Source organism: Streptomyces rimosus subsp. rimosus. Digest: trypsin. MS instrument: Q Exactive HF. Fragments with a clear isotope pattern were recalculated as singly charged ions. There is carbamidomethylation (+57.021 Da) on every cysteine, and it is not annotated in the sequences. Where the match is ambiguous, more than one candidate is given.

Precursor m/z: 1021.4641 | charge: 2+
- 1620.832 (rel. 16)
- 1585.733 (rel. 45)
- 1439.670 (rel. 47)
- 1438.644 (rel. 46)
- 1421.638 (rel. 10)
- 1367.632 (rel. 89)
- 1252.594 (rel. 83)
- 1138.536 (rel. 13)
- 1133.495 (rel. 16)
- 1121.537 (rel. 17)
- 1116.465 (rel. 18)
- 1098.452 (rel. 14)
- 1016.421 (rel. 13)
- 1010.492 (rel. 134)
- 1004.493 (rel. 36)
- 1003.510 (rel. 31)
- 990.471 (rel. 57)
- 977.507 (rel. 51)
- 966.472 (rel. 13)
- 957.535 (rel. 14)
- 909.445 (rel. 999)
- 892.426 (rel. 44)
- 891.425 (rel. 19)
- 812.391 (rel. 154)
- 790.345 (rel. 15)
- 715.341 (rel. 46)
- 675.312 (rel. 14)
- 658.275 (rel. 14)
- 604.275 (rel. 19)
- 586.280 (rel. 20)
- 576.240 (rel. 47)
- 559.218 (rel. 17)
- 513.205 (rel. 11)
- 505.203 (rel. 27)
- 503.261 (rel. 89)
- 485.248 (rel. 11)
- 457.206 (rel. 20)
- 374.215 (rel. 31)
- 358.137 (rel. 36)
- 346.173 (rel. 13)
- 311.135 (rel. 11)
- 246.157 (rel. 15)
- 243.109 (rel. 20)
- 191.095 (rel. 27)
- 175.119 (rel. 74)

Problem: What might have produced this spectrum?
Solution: VDGGQFADNQTPPPDEQAR (secure, 99%)

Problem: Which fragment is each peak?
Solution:
* 175.12 = y1
* 246.16 = y2
* 374.22 = y3
* 503.26 = y4
* 715.34 = y6
* 812.39 = y7
* 909.45 = y8
* 1010.49 = y9
* 1252.59 = y11
* 1367.63 = y12
* 1438.64 = y13
* 1585.73 = y14
* 457.21 = b5
* 604.28 = b6
* 675.31 = b7
* 790.35 = b8
* 1133.50 = b11
* 485.25 = y4-18
* 891.43 = y8-18
* 892.43 = y8-17
* 1121.54 = y10-17
* 1421.64 = y13-17
* 311.14 = b4-18
* 1116.47 = b11-17
* 243.11 = int(NQ)
* 358.14 = int(DNQ)

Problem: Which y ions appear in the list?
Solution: y1, y2, y3, y4, y6, y7, y8, y9, y11, y12, y13 and y14.